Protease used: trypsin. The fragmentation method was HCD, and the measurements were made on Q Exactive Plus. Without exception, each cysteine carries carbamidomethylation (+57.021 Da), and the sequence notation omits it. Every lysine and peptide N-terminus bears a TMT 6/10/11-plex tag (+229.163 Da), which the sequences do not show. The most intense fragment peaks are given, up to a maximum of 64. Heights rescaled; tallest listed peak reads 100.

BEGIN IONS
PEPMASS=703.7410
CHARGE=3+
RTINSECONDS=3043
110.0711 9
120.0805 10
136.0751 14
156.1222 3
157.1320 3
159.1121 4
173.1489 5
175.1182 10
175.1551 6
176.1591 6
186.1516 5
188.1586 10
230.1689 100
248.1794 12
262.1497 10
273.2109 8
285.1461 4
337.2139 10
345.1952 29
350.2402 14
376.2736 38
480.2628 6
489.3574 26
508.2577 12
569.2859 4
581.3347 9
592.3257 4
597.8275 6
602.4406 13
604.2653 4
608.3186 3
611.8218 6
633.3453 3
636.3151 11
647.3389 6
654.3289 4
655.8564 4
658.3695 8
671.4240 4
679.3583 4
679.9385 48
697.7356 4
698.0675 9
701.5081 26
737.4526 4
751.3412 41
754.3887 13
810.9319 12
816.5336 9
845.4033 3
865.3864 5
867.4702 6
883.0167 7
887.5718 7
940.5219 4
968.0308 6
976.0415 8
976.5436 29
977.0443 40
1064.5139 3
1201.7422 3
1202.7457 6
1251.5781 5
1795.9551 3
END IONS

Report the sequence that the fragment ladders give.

The 3+ precursor at m/z 703.7410 corresponds to a neutral mass of 2108.201 Da.

Here is the y series, read from the C-terminus and starting from water plus a proton (19.018):
y1 376.2736: +357.2558 = K(+229.16)
y2 489.3574: +113.0838 = L/I
y3 602.4406: +113.0832 = L/I
y4 701.5081: +99.0675 = V
y5 816.5336: +115.0255 = D
y6 887.5718: +71.0382 = A
Remaining mass between the last y ion and MH+: 1221.64 = a gap (residues unknown)

b fragments, read from the N-terminus, starting with one proton (1.007):
b1 345.1952: +344.1879 = D with the terminal +229.16
b2 508.2577: +163.0625 = Y
b3 636.3151: +128.0574 = Q
b4 751.3412: +115.0261 = D
b5 865.3864: +114.0452 = N

The complement of y 887.5718 lies 357.26 from b 865.3864: K(+229.16)

The match is DYQDNKADVILK (calculated mass 2108.209 Da). Note that the steps do not separate L from I.

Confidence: 0.99
Interpreted peaks:
136.08	immonium Y
230.17	whole tag
345.20	b1
376.27	y1
480.26	a2
489.36	y2
508.26	b2
602.44	y3
608.32	a3
611.82	b6++
636.32	b3
647.34	b7++
658.37	DNKA internal
671.42	y8-NH3++
679.94	y8++
697.74	parent-H2O+++
698.07	parent-NH3+++
701.51	y4
737.45	y9++
751.34	b4
754.39	b9++
810.93	b10++
816.53	y5
865.39	b5
867.47	b11++
883.02	y11++
887.57	y6